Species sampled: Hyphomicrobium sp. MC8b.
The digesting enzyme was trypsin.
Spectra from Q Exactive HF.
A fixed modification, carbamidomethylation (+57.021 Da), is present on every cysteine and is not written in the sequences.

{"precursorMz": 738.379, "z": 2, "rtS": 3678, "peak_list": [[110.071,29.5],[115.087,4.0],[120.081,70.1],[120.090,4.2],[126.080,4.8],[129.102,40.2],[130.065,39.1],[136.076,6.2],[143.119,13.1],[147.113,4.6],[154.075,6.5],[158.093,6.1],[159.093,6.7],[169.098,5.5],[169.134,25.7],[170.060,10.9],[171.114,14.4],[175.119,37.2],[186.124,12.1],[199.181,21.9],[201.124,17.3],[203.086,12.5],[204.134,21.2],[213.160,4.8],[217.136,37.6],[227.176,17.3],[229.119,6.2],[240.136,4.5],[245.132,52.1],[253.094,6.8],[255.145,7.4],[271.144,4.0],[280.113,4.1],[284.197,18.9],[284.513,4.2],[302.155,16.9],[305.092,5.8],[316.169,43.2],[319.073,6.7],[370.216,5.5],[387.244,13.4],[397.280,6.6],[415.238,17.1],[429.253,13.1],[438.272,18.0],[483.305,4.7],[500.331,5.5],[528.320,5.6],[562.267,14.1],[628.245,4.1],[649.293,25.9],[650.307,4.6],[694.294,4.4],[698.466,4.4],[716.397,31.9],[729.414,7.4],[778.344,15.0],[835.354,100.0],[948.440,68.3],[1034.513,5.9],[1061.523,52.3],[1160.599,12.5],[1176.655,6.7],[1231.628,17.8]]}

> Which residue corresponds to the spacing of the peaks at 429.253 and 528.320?
The separation is 99.067, consistent with valine (V) at residue mass 99.068.

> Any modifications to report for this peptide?
No reportable modification.

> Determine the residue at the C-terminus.
Arginine [R].

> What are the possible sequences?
{"LMAIVLGESSGNER": 0.99}

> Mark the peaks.
- 175.12: y1 +R
- 649.29: y6
- 835.35: y8 +GE
- 948.44: y9 +L
- 1160.60: y11 +IV
- 1231.63: y12 +A
- 245.13: b2 +LM
- 316.17: b3 +A
- 429.25: b4 +I
- 528.32: b5 +V
- 158.09: y1-NH3
- 217.14: a2
- 500.33: a5
- 143.12: internal LG-CO
- 171.11: internal LG
- 203.09: internal MA
- 213.16: internal IV
- 284.20: internal AIV
- 397.28: internal AIVL
- 415.24: internal MAIV

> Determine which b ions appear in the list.
b2, b3, b4 and b5.

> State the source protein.
Serine-type D-Ala-D-Ala carboxypeptidase (HYPDE_22813, N0AYN0, Hyphomicrobium denitrificans), residues 235 to 248.